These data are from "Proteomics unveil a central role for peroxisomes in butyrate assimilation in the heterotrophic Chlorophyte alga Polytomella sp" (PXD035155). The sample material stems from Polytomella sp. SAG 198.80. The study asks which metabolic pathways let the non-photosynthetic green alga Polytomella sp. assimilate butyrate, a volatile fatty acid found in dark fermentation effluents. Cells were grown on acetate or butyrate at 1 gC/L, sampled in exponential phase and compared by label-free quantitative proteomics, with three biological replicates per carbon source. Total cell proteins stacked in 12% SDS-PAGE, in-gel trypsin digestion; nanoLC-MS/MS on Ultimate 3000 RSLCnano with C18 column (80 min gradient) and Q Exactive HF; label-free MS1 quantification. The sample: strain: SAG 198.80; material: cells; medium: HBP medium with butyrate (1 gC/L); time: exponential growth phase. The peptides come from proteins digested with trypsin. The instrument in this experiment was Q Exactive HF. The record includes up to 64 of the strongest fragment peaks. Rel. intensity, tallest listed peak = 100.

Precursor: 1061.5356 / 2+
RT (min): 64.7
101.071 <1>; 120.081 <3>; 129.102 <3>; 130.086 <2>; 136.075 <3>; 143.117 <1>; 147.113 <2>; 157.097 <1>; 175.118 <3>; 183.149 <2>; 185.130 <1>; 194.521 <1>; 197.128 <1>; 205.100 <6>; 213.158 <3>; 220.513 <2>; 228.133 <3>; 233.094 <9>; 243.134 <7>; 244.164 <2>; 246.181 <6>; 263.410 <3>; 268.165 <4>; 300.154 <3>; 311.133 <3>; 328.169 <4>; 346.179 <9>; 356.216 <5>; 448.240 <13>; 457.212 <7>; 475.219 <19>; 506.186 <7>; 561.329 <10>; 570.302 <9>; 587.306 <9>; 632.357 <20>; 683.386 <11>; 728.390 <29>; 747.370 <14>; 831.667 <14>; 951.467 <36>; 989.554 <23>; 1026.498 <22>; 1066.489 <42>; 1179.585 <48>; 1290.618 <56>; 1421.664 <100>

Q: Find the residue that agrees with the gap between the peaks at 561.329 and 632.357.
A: Gap: 71.028 | Match: alanine (A) | Residue mass: 71.037

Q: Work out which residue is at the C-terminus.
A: Residue: lysine (K).

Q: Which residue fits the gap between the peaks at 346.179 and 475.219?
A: The two peaks differ by 129.040; this matches glutamate (E), residue mass 129.043.

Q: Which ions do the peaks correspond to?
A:
147.113	y1
246.181	y2
448.240	y4
561.329	y5
632.357	y6
951.467	y9
1066.489	y10
1179.585	y11
1421.664	y13
233.094	b2
346.179	b3
475.219	b4
129.102	y1-18
130.086	y1-17
1290.618	y12-17
328.169	b3-18
457.212	b4-18
570.302	b5-18
683.386	b6-18
205.100	a2
185.130	AI internal
228.133	LN internal
243.134	LE internal
300.154	DAI internal
356.216	LEL internal
101.071	immonium Q
120.081	immonium F

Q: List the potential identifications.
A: TMLELLNQLDGFDAISDVK [0.99]

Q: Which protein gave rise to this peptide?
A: 26S proteasome regulatory subunit 4 homolog (PPAR00522_LOCUS17456, A0A7S0VBW3, Polytomella parva), residues 311 to 329.

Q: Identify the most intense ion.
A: m/z 1421.664 is labelled y13, which refers to the last 13 residues (NQLDGFDAISDVK), charge 1+.